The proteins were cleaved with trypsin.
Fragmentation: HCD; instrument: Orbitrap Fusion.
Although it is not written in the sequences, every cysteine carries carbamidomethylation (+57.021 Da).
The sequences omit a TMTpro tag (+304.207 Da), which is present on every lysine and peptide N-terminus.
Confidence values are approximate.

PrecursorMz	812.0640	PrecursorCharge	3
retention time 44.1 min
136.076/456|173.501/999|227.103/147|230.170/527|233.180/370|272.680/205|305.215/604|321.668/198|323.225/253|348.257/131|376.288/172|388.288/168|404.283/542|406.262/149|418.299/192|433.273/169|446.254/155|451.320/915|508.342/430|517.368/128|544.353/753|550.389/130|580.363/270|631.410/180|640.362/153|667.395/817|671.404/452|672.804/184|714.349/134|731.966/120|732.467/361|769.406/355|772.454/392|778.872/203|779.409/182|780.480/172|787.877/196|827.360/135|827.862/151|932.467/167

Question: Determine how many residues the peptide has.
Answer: Its length is 15 residues.

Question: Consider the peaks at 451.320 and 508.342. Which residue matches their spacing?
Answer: Difference 57.022, in line with glycine (G) (residue mass 57.021).

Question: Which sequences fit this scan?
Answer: {"TSFEYNSYDNHTYGK": 0.99}

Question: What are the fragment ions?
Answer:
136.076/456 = Imm-Y|173.501/999 = ?|227.103/147 = ?|230.170/527 = ?|233.180/370 = ?|272.680/205 = ?|305.215/604 = cleaved tag|321.668/198 = ?|323.225/253 = ?|348.257/131 = ?|376.288/172 = ?|388.288/168 = ?|404.283/542 = ?|406.262/149 = b1|418.299/192 = ?|433.273/169 = ?|446.254/155 = y5-H2O²⁺|451.320/915 = y1|508.342/430 = y2|517.368/128 = ?|544.353/753 = ?|550.389/130 = ?|580.363/270 = ?|631.410/180 = ?|640.362/153 = b3|667.395/817 = ?|671.404/452 = y3|672.804/184 = ?|714.349/134 = ?|731.966/120 = ?|732.467/361 = ?|769.406/355 = b4|772.454/392 = y4|778.872/203 = ?|779.409/182 = ?|780.480/172 = ?|787.877/196 = ?|827.360/135 = ?|827.862/151 = ?|932.467/167 = b5

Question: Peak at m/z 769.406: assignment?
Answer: That's b4 at m/z 769.406, in other words the first 4 residues (TSFE), charge 1+.

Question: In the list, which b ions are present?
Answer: b1, b3, b4 and b5.